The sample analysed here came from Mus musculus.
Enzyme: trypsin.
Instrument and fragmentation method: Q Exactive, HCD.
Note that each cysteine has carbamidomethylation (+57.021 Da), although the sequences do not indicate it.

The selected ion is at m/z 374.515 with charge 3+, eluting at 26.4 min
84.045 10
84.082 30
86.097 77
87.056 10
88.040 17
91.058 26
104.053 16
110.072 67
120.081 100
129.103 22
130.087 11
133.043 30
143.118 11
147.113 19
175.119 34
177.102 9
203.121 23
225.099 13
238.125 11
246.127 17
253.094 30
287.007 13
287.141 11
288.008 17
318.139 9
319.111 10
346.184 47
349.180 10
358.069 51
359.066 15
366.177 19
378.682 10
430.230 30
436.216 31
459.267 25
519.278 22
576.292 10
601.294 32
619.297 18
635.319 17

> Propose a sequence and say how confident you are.
1. DHIHCLGNR: 99%

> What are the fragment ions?
immonium L/I 86.097; immonium N 87.056; a1 88.040; immonium H 110.072; immonium C(cam) 133.043; y1 175.119; a2 225.099; b2 253.094; y3 346.184; b3 366.177; y6²⁺ 378.682; y4 459.267; y5 619.297

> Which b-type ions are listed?
b2 and b3.

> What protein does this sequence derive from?
TM2 domain-containing protein 3 (Tm2d3, Q8BJ83), residues 176 to 184.